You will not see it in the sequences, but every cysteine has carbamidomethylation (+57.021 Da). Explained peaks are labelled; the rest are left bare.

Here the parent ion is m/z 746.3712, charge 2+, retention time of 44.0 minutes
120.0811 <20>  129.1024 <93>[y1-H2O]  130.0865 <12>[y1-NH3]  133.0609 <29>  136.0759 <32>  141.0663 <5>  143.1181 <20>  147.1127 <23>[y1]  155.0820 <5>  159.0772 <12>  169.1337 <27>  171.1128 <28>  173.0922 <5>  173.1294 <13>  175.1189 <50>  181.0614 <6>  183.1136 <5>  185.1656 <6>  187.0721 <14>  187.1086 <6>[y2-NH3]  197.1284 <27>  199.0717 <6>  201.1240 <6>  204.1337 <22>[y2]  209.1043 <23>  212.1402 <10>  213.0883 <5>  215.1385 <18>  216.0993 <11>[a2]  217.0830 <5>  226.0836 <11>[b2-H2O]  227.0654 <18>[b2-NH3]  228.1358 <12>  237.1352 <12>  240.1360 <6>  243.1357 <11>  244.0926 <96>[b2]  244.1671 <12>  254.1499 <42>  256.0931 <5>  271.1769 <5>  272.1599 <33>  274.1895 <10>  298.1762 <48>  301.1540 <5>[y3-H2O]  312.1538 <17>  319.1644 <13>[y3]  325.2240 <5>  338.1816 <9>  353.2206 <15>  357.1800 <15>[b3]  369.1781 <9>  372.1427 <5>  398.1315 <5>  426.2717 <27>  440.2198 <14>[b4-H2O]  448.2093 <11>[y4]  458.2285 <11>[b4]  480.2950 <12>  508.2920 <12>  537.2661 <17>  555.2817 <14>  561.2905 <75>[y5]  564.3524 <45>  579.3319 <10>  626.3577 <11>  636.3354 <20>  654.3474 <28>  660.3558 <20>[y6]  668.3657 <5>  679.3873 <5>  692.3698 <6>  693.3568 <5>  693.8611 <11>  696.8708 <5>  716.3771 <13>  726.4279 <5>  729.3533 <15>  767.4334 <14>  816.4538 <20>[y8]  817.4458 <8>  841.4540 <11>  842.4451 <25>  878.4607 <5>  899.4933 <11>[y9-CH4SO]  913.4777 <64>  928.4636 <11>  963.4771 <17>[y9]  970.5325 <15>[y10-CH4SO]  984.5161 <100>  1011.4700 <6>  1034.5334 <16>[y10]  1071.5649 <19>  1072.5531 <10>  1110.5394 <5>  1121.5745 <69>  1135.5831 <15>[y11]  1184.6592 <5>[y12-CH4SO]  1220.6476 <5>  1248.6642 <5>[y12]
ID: DQLTAM(ox)GVVLEDGK (good) or DQITAM(ox)GVVLEDGK (speculative)
These differ only by I and L, which have the same mass.
Chemical formula: C62H106N16O24S
Theoretical neutral mass: 1490.7287 Da
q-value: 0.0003
Residues the ladder does not order: D1-Q2, G7-V8

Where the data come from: Protein cleavage by trypsin. Fragmentation was carried out by HCD, with Q Exactive Plus as the instrument.